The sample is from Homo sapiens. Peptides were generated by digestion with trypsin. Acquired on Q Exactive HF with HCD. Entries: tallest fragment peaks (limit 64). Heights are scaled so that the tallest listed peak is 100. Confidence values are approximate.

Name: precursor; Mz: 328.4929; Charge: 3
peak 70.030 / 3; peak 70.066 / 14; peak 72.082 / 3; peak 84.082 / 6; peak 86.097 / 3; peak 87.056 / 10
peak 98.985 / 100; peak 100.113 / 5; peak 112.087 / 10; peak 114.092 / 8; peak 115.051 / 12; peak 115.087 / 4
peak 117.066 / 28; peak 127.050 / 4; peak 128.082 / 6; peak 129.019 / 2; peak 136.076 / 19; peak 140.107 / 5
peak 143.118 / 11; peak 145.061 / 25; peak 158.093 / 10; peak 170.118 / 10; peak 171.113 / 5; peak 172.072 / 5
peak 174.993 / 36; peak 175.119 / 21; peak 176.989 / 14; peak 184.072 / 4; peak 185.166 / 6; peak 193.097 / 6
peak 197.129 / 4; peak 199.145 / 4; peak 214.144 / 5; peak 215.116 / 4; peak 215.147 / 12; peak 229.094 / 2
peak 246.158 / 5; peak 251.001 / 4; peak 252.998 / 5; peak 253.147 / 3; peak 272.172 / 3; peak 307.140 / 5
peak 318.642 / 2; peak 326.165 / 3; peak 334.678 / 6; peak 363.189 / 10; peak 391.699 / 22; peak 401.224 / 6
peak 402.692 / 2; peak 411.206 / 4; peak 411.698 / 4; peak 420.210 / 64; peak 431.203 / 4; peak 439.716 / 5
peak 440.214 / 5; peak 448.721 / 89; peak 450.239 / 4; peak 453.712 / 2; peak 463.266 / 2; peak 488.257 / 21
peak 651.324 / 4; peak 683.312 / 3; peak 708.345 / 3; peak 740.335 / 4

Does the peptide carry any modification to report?
None.

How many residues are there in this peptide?
10 residues long.

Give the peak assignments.
448.721 [y9++] | 420.210 [y8++] | 117.066 [a2] | 145.061 [b2] | 391.699 [y7++] | 175.119 [y1] | 488.257 [y4-NH3] | 136.076 [imm(Y)] | 115.051 [internal GG] | 158.093 [y1-NH3] | 112.087 [imm(R-NH3)] | 87.056 [internal GG-CO] | 363.189 [y6++] | 401.224 [y3-NH3] | 334.678 [y5++] | 440.214 [y9-H2O++ isotope] | 172.072 [internal GGG] | 439.716 [y9-H2O++] | 127.050 [b2-H2O] | 411.206 [y8-H2O++] | 651.324 [y5-NH3] | 184.072 [b3-H2O] | 411.698 [y8-NH3++] | 326.165 [y5-NH3++] | 253.147 [y4++] | 708.345 [y6-NH3] | 229.094 [internal GGGG]

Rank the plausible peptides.
* SGGGGYSSRR, probability 99%

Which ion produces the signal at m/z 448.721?
Identity of m/z 448.721: y9++ - the last 9 residues (GGGGYSSRR), charge 2+.

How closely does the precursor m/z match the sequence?
The calculated m/z comes out at 328.4933, for an error of -1.2 ppm.

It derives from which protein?
Serine/arginine-rich splicing factor 6 (SRSF6, Q13247), residues 86 to 95.

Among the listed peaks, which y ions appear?
y1, y4, y5, y6, y7, y8 and y9.